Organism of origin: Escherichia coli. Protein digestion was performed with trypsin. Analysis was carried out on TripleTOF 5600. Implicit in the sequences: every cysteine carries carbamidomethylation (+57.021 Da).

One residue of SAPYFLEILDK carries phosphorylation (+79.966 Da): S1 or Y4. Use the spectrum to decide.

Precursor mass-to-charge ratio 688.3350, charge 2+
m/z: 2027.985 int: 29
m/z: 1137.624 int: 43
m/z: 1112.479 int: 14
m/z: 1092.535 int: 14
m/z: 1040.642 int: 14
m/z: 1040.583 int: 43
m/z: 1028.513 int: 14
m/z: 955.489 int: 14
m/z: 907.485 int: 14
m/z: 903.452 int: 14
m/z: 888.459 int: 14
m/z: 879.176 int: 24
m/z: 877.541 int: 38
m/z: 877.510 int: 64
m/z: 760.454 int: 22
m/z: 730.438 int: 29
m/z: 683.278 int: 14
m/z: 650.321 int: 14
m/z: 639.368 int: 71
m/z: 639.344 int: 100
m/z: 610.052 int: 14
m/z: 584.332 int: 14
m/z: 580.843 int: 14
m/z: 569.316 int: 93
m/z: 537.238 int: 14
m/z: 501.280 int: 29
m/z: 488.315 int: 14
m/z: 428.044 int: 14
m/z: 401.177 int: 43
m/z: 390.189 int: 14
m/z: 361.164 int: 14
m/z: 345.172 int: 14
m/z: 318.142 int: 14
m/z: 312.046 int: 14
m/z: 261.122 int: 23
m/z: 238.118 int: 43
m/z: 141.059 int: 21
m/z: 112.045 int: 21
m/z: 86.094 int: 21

The modification is located at S1, i.e. S(+79.97)APYFLEILDK. The fragment evidence, y9^2 at 569.316, y8 at 1040.583 and y9 at 1137.624, agrees with S1 but not with Y4.

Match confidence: 0.99
Peak assignments:
m/z 238.118: b3-H3PO4
m/z 488.315: y4
m/z 569.316: y9^2
m/z 639.344: precursor-H3PO4^2
m/z 650.321: PYFLE internal
m/z 730.438: y6
m/z 877.510: y7
m/z 1040.583: y8
m/z 1137.624: y9